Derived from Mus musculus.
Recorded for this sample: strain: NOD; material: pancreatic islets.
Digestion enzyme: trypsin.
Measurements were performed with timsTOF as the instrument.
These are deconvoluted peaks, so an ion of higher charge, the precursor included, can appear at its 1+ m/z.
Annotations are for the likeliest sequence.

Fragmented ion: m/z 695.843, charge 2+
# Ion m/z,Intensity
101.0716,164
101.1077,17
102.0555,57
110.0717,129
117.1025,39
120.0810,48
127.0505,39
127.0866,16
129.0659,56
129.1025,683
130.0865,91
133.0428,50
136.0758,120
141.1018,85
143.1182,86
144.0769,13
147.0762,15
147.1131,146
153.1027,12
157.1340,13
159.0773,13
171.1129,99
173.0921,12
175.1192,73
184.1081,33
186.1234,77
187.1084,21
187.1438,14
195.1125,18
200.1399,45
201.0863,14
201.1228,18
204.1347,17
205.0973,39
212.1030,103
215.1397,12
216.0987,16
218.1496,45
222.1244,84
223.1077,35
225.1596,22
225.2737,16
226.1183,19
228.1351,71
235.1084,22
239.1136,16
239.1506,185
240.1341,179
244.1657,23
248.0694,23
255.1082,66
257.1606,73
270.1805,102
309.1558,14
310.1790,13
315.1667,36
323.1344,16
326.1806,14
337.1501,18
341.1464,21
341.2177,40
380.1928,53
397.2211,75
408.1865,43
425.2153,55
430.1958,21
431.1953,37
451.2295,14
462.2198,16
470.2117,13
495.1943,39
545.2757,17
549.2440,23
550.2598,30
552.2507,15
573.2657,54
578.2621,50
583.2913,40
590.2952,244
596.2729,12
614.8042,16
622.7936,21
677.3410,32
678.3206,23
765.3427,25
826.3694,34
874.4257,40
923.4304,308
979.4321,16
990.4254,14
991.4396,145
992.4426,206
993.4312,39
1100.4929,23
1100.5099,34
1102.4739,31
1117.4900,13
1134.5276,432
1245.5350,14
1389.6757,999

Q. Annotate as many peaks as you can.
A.
147.11 y1 +K
310.18 y2 +Y
470.21 y3 +C(+57.02)
583.29 y4 +L
826.37 y7 +GGE
923.43 y8 +P
462.22 y8^2
1134.53 y10 +PN
257.16 b2 +KQ
622.79 b11^2
129.10 y1-H2O
130.09 y1-NH3
1117.49 y10-NH3
239.15 b2-H2O
240.13 b2-NH3
451.23 b4-NH3
101.11 a1
212.10 int PGG
309.16 int PNP
341.15 int PGGE
101.07 immonium Q
102.06 immonium E
133.04 immonium C(cam)
136.08 immonium Y

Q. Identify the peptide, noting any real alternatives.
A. KQPNPGGELC(+57.02)YK [very strong, 99%]

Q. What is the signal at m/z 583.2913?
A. The ion at m/z 583.2913 is y4, corresponding to the last 4 residues (LCYK), charge 1+.

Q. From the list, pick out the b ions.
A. b2 and b11.

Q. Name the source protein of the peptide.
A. Tubulin--tyrosine ligase-like protein 12 (Ttll12, Q3UDE2), residues 84 to 95.

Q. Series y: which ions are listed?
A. y1, y2, y3, y4, y7, y8 and y10.